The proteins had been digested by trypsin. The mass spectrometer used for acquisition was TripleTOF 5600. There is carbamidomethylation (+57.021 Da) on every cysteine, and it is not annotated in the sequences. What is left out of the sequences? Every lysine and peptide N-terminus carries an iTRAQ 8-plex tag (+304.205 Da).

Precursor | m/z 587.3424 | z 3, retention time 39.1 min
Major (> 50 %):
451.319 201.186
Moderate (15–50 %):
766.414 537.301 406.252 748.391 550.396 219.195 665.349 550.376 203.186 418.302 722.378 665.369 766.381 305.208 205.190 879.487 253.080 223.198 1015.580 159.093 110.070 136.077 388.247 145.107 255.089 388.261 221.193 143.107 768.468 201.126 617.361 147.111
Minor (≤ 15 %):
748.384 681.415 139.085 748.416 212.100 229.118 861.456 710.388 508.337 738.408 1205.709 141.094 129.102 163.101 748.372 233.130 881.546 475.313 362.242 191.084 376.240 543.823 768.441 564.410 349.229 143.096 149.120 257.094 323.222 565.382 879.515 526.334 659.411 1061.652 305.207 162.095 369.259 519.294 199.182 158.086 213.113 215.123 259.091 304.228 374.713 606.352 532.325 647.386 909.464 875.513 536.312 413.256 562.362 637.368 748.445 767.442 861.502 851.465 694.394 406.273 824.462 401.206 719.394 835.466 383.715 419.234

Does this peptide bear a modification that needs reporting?
None.

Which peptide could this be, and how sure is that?
TMQTLLSMVK (confident)

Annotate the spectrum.
451.319 -> y1, 550.396 -> y2, 681.415 -> y3, 768.468 -> y4, 881.546 -> y5, 537.301 -> b2, 665.369 -> b3, 766.414 -> b4, 879.487 -> b5, 1205.709 -> y8-H2O, 519.294 -> b2-H2O, 748.391 -> b4-H2O, 637.368 -> a3